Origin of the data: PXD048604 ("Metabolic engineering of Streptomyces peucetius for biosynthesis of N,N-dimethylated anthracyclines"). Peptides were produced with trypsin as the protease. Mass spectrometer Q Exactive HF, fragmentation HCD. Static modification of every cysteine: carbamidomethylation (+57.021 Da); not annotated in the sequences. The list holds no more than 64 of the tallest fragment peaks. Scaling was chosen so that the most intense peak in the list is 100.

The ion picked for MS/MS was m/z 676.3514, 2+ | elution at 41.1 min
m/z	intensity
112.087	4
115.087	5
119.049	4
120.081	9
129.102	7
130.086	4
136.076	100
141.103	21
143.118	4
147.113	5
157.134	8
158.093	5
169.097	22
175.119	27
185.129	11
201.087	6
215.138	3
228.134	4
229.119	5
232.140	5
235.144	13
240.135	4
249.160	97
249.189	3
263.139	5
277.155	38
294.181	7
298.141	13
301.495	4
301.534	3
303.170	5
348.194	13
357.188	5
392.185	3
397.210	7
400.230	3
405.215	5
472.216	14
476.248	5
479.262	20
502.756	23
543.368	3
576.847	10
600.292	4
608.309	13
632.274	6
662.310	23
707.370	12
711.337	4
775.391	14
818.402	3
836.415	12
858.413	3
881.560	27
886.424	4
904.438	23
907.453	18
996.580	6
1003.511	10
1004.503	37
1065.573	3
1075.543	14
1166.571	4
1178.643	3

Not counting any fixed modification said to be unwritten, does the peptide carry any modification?
No, there is none to report.

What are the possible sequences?
YIAPAEVEGQFK
Match confidence: 99%
Other contenders: none close

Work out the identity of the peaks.
ion	m/z
imm Y	136.076
a2	249.160
b2	277.155
y9	1004.503
y9++	502.756
int AP	169.097
int AP-CO	141.103
y4	479.262
y8	907.453
y10	1075.543
y5	608.309
int PAE	298.141
b3	348.194
y7	836.415
y6	707.370
int IA	185.129
imm F	120.081
int IA-CO	157.134
y1-H2O	129.102
y2	294.181
int PAEV	397.210
int AE	201.087
int EV	229.119
y1	147.113
y3-NH3	405.215
int APA	240.135
y1-NH3	130.086
y7-H2O	818.402

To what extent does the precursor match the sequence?
By calculation the m/z is 676.3483, which means an error of +4.6 ppm.

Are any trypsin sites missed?
Count: 0.

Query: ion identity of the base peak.
The peak at m/z 136.076 is imm Y: the immonium ion of tyrosine.

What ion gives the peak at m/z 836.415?
What appears at m/z 836.415 is y7, namely the last 7 residues (EVEGQFK), charge 1+.